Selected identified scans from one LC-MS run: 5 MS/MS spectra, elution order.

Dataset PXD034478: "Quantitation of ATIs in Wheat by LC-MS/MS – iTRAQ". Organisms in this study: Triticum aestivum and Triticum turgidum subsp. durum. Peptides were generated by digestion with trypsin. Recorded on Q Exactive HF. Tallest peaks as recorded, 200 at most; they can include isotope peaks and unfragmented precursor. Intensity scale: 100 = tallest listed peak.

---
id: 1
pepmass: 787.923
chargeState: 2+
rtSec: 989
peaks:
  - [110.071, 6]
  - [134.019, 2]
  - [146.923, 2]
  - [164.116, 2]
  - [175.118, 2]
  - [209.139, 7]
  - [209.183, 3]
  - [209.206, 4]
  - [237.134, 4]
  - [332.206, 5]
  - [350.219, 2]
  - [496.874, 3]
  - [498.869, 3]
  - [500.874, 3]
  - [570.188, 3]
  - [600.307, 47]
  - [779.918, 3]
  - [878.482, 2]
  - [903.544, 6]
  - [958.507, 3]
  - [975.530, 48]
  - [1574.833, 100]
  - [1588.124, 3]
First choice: HVITGPVRDPSPSGR
Probability correct: 85%
Close rivals: none of these [15%]
PTMs: none | Theoretical neutral mass: 1573.8325 Da | Intensity explained: 85%
Fragment assignments: imm. H at 110.071 | y1 at 175.118 | a2 at 209.139 | b2 at 237.134 | b3-18 at 332.206 | b3 at 350.219 | y6 at 600.307 | b9-17 at 958.507 | b9 at 975.530 | p at 1574.833

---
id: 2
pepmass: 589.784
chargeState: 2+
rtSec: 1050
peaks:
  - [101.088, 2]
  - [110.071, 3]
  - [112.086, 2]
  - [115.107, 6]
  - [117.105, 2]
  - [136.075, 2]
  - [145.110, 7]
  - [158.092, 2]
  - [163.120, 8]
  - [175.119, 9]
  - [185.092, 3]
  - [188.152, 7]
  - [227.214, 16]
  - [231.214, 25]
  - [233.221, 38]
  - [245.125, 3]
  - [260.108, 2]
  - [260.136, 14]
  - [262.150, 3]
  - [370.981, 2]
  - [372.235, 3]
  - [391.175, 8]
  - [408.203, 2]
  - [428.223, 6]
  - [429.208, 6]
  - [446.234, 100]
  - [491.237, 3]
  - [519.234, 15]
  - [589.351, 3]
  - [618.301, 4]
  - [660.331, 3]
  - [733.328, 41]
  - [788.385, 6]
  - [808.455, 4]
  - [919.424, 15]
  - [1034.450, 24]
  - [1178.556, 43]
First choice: (itraq4)-DMVNPSESR
Probability correct: 85%
Close rivals: none of these [15%]
PTMs: an iTRAQ 4-plex tag on the N-terminus | Theoretical neutral mass: 1177.5519 Da | Intensity explained: 27% | Specificity: one end was not made by the enzyme
Fragment assignments: imm. R-17 at 112.086 | reporter ion at 115.107 | reporter ion at 117.105 | intact tag at 145.110 | y1-17 at 158.092 | y1 at 175.119 | y2-17 at 245.125 | b1 at 260.136 | y2 at 262.150 | b2 at 391.175 | b6 at 788.385 | y8 at 919.424 | p at 1178.556

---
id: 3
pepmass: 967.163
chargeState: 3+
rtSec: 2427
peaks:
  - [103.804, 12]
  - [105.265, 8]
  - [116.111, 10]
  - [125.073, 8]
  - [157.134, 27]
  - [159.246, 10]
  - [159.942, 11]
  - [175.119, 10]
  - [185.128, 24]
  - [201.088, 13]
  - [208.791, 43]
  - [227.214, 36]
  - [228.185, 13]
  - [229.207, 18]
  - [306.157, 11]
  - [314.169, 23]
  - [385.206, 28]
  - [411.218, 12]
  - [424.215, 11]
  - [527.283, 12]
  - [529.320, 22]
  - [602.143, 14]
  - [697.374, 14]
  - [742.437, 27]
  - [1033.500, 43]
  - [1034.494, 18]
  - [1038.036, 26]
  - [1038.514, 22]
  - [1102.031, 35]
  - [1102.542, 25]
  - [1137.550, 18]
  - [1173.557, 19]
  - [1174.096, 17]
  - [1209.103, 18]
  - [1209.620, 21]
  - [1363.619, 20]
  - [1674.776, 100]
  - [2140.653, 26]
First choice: ALEAVAAAGAGAK(itraq4)PVDQSDSAAVQAAEMR
Probability correct: 90%
PTMs: an iTRAQ 4-plex tag on K13 | Theoretical neutral mass: 2898.4627 Da | Intensity explained: 52%
Fragment assignments: reporter ion at 116.111 | a2 at 157.134 | y1 at 175.119 | b2 at 185.128 | EA internal at 201.088 | y2 at 306.157 | b3 at 314.169 | b4 at 385.206 | b8 at 697.374 | y10 at 1033.500 | y19^2 at 1038.036 | y21^2 at 1102.031 | y21^2 iso1 at 1102.542 | y22^2 at 1137.550 | y13 at 1363.619 | y16 at 1674.776

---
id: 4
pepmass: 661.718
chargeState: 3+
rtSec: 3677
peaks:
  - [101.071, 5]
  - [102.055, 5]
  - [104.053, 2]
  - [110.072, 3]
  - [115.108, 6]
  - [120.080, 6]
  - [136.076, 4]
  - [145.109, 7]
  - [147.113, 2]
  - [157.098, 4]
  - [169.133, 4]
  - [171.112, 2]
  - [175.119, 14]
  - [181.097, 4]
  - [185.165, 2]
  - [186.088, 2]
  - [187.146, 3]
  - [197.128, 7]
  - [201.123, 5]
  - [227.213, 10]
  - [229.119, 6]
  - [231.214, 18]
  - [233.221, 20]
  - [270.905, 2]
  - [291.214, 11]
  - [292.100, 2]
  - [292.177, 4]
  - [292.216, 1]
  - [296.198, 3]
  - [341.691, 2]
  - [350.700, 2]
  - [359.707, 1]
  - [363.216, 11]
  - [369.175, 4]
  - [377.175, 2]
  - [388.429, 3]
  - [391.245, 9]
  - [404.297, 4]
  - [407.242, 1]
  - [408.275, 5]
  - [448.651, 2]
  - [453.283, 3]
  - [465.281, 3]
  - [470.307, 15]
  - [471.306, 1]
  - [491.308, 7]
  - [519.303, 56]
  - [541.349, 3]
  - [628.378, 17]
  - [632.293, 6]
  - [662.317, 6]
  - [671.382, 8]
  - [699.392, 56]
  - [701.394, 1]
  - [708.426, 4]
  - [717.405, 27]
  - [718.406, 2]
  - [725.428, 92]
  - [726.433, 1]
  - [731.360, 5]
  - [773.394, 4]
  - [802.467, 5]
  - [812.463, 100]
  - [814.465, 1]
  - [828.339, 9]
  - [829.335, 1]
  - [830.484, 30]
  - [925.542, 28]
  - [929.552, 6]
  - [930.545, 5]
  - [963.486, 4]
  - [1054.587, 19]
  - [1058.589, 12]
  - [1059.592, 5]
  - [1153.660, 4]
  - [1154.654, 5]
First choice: (itraq4)-FVQPTIVEISPSAPVVR
Probability correct: 99%
PTMs: an iTRAQ 4-plex tag on the N-terminus | Theoretical neutral mass: 1982.1322 Da | Intensity explained: 76% | Specificity: one end was not made by the enzyme
Fragment assignments: imm. Q at 101.071 | imm. E at 102.055 | reporter ion at 115.108 | imm. F at 120.080 | intact tag at 145.109 | PV-28 internal at 169.133 | y1 at 175.119 | PV internal at 197.128 | IS internal at 201.123 | VE internal at 229.119 | b1 at 292.177 | PVV internal at 296.198 | y7^2 at 363.216 | b2 at 391.245 | y4-17 at 453.283 | y4 at 470.307 | y4 iso1 at 471.306 | a3 at 491.308 | b3 at 519.303 | y5 at 541.349 | y6 at 628.378 | b5-18 at 699.392 | b5 at 717.405 | b5 iso1 at 718.406 | y7 at 725.428 | y7 iso1 at 726.433 | y8 at 812.463 | b6 at 830.484 | y9 at 925.542 | b7 at 929.552 | y10 at 1054.587 | b8 at 1058.589 | b8 iso1 at 1059.592 | y11 at 1153.660 | b9-17 at 1154.654

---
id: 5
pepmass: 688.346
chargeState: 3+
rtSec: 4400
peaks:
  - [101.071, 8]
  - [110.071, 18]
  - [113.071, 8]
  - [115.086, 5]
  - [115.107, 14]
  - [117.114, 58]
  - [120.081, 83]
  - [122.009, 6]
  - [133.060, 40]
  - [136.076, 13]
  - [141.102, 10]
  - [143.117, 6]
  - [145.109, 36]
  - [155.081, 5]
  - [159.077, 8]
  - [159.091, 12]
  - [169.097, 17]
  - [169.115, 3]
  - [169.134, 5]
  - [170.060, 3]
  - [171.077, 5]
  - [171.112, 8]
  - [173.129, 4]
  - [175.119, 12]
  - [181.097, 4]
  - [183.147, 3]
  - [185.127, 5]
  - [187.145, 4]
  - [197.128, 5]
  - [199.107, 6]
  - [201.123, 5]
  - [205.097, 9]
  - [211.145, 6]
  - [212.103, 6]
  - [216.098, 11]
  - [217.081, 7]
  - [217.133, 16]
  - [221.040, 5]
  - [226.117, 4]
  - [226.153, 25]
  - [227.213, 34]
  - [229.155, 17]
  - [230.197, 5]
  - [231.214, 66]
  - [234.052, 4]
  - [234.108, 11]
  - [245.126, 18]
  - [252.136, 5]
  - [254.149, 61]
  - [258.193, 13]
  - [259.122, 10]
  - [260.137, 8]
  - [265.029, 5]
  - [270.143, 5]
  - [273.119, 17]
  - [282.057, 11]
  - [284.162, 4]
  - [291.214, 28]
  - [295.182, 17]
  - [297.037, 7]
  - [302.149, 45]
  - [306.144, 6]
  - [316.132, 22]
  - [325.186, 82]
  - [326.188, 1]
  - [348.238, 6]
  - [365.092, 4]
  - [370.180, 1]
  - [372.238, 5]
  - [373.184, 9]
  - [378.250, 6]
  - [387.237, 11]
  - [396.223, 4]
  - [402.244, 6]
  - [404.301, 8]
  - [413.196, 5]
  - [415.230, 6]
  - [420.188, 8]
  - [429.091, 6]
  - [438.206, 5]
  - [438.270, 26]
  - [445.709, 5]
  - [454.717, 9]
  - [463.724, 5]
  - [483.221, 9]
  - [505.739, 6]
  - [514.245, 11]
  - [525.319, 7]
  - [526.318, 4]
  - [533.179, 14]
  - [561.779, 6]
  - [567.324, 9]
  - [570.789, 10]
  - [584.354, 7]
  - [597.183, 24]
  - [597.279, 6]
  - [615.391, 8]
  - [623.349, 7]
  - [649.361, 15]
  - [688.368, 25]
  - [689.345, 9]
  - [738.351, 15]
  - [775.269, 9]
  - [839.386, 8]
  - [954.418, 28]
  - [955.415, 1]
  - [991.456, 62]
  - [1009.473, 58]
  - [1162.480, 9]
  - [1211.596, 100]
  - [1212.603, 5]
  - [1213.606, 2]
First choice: (itraq4)-IPPHC(mmts)STTIAPFGIFGTN
Probability correct: 99%
PTMs: an iTRAQ 4-plex tag on the N-terminus and methylthio (MMTS) blocking on C5 | Theoretical neutral mass: 2062.0138 Da | Intensity explained: 39% | Specificity: one end was not made by the enzyme
Fragment assignments: imm. H at 110.071 | reporter ion at 115.107 | reporter ion at 117.114 | imm. F at 120.081 | y1 at 133.060 | intact tag at 145.109 | y2-18 at 216.098 | y2-17 at 217.081 | a1 at 230.197 | y2 at 234.108 | b1 at 258.193 | y3-18 at 273.119 | b4^2 at 295.182 | PFG internal at 302.149 | FGT internal at 306.144 | APFG internal at 373.184 | b6^2 at 413.196 | y4-18 at 420.188 | y4 at 438.206 | b7-18^2 at 454.717 | b7^2 at 463.724 | b8^2 at 514.245 | b9-18^2 at 561.779 | b9^2 at 570.789 | b5 at 738.351 | b8-18 at 1009.473 | b10 at 1211.596 | b10 iso1 at 1212.603 | b10 iso2 at 1213.606